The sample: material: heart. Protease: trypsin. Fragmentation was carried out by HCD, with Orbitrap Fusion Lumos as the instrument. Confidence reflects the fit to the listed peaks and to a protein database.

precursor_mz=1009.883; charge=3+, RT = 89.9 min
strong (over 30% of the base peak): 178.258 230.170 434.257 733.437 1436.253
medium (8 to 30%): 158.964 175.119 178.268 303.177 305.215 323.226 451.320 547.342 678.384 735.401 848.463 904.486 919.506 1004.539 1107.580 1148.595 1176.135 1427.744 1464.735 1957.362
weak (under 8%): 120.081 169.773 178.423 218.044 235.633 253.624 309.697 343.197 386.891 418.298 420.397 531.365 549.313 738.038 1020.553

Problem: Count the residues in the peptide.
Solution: 21 residues.

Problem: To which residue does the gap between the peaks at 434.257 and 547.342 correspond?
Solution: A gap of 113.085 fits leucine or isoleucine (L/I), residue mass 113.084.

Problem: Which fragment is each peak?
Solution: y1 (175.119), y2 (303.177), y4 (549.313), y6 (733.437), y7 (848.463), y8 (919.506), y9 (1020.553), y10 (1107.580), b1 (434.257), b2 (547.342), b3 (678.384), b4 (735.401), b10 2+ (904.486), b12 2+ (1004.539), imm. F (120.081), cleaved tag (305.215)

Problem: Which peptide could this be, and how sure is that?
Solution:
1. [TMTpro]-ELMGPWNK[TMTpro]NEISTADAIFVQR: 99%

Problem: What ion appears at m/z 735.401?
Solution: m/z 735.401, ion b4, the first 4 residues (ELMG), charge 1+.

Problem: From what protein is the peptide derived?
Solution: Plasminogen activator inhibitor 1 (Serpine1, P22777), residues 104 to 124.

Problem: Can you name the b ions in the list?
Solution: b1, b2, b3, b4, b10 and b12.